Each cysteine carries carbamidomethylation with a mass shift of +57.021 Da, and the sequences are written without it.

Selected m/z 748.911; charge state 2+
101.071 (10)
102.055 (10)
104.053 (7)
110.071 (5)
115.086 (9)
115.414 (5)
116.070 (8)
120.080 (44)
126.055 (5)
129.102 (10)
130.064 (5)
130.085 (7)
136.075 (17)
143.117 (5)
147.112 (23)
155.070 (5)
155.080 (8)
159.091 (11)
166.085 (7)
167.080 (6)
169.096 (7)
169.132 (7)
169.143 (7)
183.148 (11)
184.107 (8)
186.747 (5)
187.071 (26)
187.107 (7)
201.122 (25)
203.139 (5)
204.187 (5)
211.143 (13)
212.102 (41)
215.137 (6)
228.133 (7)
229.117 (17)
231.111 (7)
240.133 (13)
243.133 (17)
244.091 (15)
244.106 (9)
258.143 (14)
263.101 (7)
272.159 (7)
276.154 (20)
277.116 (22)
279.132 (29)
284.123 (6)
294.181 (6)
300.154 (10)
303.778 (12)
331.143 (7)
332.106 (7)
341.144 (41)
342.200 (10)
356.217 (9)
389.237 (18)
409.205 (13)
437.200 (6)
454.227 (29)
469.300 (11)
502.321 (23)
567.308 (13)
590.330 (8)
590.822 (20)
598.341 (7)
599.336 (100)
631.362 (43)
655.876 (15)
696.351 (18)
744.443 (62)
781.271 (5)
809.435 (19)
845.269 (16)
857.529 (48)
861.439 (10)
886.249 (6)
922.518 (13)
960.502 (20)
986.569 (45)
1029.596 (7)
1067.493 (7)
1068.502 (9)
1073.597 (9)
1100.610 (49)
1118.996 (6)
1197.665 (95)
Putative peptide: ADLPNELIELLEK
How sure: 99%
Chemical formula: C67H113N15O23; Protein: Clathrin heavy chain (LOC116303332, A0A6P8IR16); Protein positions: 999-1011; Cleavage: one end was not made by the enzyme; Stretches of unproven order: A1-D2
Explained peaks:
147.112	y1
276.154	y2
389.237	y3
502.321	y4
631.362	y5
744.443	y6
857.529	y7
986.569	y8
1100.610	y9
1197.665	y10
599.336	y10++
655.876	y11++
187.071	b2
300.154	b3
129.102	y1-H2O
130.085	y1-NH3
258.143	y2-H2O
590.330	y10-H2O++
590.822	y10-NH3++
272.159	a3
183.148	int. LP-CO
184.107	int. PN-CO
201.122	int. DL-CO
211.143	int. LP
212.102	int. PN
215.137	int. EL-CO
229.117	int. DL
243.133	int. EL
244.091	int. NE
341.144	int. PNE
356.217	int. ELI
454.227	int. LPNE
469.300	int. LIEL
567.308	int. PNELI
696.351	int. PNELIE
102.055	immonium E

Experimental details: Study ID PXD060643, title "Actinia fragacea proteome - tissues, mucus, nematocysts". Sample species: Actinia fragacea. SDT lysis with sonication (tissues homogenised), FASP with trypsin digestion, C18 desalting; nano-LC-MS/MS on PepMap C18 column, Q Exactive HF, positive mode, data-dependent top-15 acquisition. Sample conditions: extract: SDT buffer protein extract, trypsin digest. Proteolysis was carried out with trypsin. How were the spectra acquired? On Q Exactive HF, using HCD.